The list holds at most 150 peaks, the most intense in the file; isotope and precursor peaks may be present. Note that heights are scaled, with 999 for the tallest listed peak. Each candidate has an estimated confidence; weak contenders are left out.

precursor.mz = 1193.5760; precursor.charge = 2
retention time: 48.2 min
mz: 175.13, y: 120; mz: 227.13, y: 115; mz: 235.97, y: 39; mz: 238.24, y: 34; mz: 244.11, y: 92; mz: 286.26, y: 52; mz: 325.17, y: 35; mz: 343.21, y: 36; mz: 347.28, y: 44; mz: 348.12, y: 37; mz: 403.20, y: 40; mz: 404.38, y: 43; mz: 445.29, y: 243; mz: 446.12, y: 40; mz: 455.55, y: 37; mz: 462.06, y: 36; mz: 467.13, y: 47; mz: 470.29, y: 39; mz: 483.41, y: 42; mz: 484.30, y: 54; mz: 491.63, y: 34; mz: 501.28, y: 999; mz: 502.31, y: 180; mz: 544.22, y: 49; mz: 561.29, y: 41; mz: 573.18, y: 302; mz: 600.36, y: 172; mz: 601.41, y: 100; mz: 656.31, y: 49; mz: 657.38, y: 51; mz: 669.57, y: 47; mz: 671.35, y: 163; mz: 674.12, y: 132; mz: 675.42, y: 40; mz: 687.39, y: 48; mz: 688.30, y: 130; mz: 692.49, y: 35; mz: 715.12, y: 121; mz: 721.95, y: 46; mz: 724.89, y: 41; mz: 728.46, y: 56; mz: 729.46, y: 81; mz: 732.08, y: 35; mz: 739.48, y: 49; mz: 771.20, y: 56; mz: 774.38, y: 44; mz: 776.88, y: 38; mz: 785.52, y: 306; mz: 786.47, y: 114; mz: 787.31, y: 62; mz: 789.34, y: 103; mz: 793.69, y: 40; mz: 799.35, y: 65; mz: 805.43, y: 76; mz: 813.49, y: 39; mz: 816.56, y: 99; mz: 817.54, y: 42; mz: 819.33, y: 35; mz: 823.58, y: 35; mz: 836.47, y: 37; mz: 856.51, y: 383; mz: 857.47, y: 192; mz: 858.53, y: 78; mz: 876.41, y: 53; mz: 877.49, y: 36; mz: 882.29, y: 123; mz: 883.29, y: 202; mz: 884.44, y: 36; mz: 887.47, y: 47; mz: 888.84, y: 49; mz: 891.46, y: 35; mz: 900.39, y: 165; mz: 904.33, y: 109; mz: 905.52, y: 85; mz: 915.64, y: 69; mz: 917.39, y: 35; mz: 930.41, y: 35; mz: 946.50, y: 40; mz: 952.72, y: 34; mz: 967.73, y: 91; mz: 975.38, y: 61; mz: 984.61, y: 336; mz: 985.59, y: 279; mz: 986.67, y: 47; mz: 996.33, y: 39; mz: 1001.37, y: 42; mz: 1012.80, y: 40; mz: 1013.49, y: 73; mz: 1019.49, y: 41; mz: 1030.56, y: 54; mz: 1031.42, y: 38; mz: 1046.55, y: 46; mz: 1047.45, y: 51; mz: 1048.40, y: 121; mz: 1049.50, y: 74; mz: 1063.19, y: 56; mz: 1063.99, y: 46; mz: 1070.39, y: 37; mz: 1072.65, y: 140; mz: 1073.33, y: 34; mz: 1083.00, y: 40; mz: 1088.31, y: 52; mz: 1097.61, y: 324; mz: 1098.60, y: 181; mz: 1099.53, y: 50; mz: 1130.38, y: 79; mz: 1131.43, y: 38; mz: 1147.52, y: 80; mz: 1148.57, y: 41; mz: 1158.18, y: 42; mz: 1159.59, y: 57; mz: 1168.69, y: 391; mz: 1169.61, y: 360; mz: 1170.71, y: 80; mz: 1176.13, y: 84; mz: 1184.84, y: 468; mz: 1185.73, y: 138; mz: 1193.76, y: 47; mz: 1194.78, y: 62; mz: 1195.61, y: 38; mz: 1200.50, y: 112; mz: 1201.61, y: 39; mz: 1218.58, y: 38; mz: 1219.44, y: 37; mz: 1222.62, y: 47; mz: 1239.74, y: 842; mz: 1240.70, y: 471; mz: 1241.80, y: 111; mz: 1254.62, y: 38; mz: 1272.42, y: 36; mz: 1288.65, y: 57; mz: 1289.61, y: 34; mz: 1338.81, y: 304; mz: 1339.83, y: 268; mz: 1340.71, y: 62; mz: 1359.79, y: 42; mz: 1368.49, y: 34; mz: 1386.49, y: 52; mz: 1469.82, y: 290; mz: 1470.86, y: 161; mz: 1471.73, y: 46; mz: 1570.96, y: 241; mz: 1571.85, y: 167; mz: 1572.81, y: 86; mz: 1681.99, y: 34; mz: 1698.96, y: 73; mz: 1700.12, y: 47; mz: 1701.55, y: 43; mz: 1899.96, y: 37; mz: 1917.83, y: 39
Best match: QDPEW[+31.9898]QTMVAALQAGQVPTQR
Confidence: moderate, 80%
Measured neutral mass: 2385.137 Da
Fragment annotation: y1+ at 175.13, b2-NH3+ at 227.13, b2+ at 244.11, y2-NH3+ at 286.26, y3+ at 404.38, b4+ at 470.29, y4-H2O+ at 483.41, y4-NH3+ at 484.30, y4+ at 501.28, y4+ M+1 at 502.31, y5+ at 600.36, b5-NH3+ at 671.35, b5+ at 688.30, y6+ at 728.46, y7+ at 785.52, y7+ M+1 at 786.47, b6-NH3+ at 799.35, b6+ at 816.56, b6+ M+1 at 817.54, y8+ at 856.51, y8+ M+1 at 857.47, b7-NH3+ at 900.39, b7+ at 917.39, y9+ at 984.61, b8+ at 1048.40, b8+ M+1 at 1049.50, y10+ at 1097.61, y10+ M+1 at 1098.60, b9+ at 1147.52, b9+ M+1 at 1148.57, y11+ at 1168.69, y11+ M+1 at 1169.61, precursor-H2O++ at 1184.84, b10-H2O+ at 1200.50, b10+ at 1218.58, y12+ at 1239.74, y12+ M+1 at 1240.70, b11+ at 1289.61, y13+ at 1338.81, y13+ M+1 at 1339.83, y14+ at 1469.82, y14+ M+1 at 1470.86, y15+ at 1570.96, y15+ M+1 at 1571.85, y16-NH3+ at 1681.99, y16+ at 1698.96, y16+ M+1 at 1700.12, y17-NH3+ at 1899.96

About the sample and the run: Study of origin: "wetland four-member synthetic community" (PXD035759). Sample details: organism: Ruminiclostridium cellulolyticum + Desulfovibrio vulgaris + Methanospirillum hungatei + Methanosaeta concilii; strain: H10 + Hildenborough + JF-1 + GP6; material: cells (quad-culture cell pellet); medium: modified VM medium with 10 g/L cellulose. Protease used: trypsin. The instrument was LTQ Orbitrap Elite, and the fragmentation method was HCD. Low-resolution MS/MS; allow 0.5 m/z on fragment masses.